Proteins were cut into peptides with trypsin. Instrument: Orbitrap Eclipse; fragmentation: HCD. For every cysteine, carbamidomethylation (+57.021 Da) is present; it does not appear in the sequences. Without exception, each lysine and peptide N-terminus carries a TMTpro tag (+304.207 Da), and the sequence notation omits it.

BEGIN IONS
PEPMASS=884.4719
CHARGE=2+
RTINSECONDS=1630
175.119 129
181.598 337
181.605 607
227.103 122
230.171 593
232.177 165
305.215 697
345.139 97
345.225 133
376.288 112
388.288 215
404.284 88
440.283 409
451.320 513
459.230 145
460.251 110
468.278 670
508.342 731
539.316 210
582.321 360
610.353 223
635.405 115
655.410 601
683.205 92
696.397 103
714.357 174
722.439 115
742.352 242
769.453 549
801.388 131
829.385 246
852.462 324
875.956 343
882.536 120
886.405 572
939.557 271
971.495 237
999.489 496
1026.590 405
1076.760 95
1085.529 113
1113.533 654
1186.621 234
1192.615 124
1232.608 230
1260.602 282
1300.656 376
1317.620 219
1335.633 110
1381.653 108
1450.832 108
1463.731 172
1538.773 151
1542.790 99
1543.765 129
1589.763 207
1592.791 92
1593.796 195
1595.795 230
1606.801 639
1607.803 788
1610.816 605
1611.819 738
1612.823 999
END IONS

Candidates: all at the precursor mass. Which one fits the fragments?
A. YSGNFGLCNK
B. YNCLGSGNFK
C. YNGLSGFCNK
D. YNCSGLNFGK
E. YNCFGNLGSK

Option: D; peptide: YNCSGLNFGK. b and y ions matched in the spectrum: 4 for A, 10 for B, 6 for C, 18 for D and 8 for E.

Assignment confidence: 0.99
Annotation: y2 = 508.34, cleaved tag = 305.22, b1 = 468.28, b7 = 1113.53, y3 = 655.41, b5 = 886.41, y4 = 769.45, y1 = 451.32, b6 = 999.49, a1 = 440.28, y7 = 1026.59, y9 = 1300.66, b2 = 582.32, p-NH3 2+ = 875.96, b8 = 1260.60, y6 = 939.56, b4 = 829.39, b3 = 742.35, a6 = 971.50, y8 = 1186.62, a8 = 1232.61, b9 = 1317.62, a3 = 714.36, a4 = 801.39, y5 = 882.54